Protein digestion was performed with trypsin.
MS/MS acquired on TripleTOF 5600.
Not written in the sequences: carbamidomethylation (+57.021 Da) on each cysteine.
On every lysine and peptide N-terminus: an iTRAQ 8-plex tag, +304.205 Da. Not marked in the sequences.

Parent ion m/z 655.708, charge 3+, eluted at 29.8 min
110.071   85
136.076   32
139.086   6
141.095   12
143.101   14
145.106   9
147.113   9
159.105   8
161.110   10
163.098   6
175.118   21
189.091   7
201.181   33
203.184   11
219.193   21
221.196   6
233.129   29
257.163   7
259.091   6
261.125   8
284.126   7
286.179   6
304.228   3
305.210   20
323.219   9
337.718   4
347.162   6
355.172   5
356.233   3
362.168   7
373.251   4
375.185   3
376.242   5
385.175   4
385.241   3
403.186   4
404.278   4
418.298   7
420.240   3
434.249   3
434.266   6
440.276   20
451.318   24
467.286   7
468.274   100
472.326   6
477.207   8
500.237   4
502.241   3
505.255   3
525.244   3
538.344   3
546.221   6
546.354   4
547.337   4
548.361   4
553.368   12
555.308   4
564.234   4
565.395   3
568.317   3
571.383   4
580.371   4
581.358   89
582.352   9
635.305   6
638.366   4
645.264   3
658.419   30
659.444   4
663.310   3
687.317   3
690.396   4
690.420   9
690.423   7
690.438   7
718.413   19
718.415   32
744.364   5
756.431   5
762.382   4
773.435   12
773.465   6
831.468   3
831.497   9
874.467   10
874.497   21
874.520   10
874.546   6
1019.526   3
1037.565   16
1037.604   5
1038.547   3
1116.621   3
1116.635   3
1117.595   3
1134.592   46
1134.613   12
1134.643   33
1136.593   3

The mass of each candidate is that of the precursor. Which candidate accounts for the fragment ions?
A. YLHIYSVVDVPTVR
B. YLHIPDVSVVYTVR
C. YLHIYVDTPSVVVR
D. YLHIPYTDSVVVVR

Selected: D, YLHIPYTDSVVVVR. Matched b and y ions stand at 7 for A, 7 for B, 8 for C and 13 for D.

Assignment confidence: firm
Marked peaks: 110.071 is Imm-H, 136.076 is Imm-Y, 175.118 is y1, 257.163 is y2-NH3, 305.210 is intact tag, 356.233 is y3-NH3, 362.168 is internal PYT, 373.251 is y3, 385.241 is internal SVVV, 440.276 is a1, 468.274 is b1, 472.326 is y4, 553.368 is a2, 571.383 is y5, 581.358 is b2, 658.419 is y6, 690.423 is a3, 718.415 is b3, 756.431 is y7-NH3, 773.465 is y7, 831.497 is b4, 874.497 is y8, 1037.565 is y9, 1116.621 is y10-H2O, 1117.595 is y10-NH3, 1134.613 is y10